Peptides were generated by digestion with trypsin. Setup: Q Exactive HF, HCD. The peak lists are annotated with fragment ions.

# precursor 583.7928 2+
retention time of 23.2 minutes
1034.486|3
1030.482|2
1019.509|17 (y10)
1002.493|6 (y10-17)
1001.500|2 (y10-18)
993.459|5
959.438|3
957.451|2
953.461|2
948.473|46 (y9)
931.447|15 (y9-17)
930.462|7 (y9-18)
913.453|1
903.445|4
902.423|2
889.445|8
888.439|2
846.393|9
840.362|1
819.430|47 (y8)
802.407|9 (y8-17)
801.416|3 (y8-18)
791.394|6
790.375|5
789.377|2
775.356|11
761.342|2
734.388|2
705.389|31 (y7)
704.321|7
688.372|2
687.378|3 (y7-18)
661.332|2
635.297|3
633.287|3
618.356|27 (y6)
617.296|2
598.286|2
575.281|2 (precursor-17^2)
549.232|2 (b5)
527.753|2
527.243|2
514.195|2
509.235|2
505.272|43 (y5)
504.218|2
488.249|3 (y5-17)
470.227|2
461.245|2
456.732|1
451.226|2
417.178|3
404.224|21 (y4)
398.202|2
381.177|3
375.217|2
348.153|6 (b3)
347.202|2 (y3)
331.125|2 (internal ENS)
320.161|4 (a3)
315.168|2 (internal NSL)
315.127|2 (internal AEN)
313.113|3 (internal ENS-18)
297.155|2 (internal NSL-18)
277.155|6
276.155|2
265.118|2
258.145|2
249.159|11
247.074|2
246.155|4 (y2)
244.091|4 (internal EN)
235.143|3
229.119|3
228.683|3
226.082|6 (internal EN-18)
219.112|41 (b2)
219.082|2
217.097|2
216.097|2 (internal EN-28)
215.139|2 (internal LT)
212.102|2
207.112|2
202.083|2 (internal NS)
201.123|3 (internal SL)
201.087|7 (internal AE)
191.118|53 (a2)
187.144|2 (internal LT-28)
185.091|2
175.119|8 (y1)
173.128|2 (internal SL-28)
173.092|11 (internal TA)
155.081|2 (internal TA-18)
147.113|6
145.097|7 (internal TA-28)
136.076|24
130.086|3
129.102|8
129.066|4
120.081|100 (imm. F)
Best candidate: FAENSLTGTAR
Probability correct: 0.99
Competing matches: none
Modifications: none | Calculated monoisotopic mass: 1165.5728 Da | Precursor error: -1.5 ppm | Intensity explained: 73% | Backbone bonds with an ion: 10 of 10 | Precursor neutral mass: 1165.571 Da | Order taken from the database: none